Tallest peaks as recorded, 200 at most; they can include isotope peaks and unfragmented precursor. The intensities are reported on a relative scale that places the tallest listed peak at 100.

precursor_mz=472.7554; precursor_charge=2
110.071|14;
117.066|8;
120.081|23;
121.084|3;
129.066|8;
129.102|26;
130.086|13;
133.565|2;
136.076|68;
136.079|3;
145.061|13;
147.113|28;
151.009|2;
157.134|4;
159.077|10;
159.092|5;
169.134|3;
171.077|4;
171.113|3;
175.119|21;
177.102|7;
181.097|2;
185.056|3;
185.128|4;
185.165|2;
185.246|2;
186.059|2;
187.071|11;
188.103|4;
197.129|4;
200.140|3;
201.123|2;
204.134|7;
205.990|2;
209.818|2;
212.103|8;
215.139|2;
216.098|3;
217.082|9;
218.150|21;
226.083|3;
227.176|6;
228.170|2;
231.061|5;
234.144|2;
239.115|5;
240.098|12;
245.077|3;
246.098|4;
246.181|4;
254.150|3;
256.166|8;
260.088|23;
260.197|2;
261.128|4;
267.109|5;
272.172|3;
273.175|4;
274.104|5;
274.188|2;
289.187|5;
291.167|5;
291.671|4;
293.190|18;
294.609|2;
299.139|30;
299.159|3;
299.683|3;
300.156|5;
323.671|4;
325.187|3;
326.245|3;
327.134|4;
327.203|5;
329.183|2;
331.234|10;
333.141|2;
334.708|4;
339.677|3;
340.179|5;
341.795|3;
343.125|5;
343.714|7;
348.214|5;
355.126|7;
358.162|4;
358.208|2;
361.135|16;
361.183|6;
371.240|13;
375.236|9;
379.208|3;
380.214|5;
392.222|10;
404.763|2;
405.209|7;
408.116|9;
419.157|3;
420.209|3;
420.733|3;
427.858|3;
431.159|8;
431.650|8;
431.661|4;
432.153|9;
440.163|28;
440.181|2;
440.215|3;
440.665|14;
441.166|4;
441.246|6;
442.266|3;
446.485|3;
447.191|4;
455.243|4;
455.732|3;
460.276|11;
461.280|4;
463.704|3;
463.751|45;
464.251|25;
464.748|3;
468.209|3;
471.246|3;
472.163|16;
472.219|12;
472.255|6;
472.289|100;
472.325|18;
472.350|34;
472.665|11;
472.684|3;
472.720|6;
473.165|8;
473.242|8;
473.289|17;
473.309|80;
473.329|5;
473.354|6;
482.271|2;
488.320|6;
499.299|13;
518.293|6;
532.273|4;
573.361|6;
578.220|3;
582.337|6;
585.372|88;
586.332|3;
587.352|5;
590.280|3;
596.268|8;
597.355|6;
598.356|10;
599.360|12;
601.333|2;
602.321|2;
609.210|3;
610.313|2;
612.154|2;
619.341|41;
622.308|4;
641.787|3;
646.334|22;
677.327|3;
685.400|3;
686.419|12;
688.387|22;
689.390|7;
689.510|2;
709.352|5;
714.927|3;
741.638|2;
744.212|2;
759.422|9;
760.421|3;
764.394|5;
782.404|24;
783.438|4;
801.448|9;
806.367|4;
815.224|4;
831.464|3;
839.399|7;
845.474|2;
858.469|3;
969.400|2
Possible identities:
* QQDLEIAK | 0.99
Monoisotopic mass: 943.4975 Da; Precursor error: -1.3 ppm; Share of listed intensity explained: 16%; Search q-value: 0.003; Precursor neutral mass: 943.496 Da; Order not fixed by the main ion series: none
Peak annotations:
147.113  y1
218.150  y2
331.234  y3
460.276  y4
573.361  y5
688.387  y6
129.102  y1-H2O
130.086  y1-NH3
200.140  y2-H2O
201.123  y2-NH3
442.266  y4-H2O
239.115  b2-H2O
240.098  b2-NH3
355.126  b3-NH3
468.209  b4-NH3
596.268  b5-H2O
709.352  b6-H2O
463.751  p-H2O++
461.280  y4 iso1
464.251  p-H2O++ iso1
464.748  p-H2O++ iso2
689.390  y6 iso1
Looks chimeric with: SGDTPITVR, 2+, precursor 473.25. Ions: b2 145.061, y1 175.119, b3 260.088, y2 274.188, b4 361.135, y3 375.236, y4 488.320, y5 585.372, y6 686.419, y7 801.448, y8 858.469

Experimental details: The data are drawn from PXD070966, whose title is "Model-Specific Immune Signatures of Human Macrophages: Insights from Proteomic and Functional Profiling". Sample: Homo sapiens. Recorded for this sample: material: PBMC-derived macrophages; treatment: untreated; time: 48 h; medium: RPMI-1640 with 5% human serum and M-CSF. Proteins were digested with trypsin. Peptides were fragmented with HCD and the spectra were recorded on Orbitrap Exploris 480.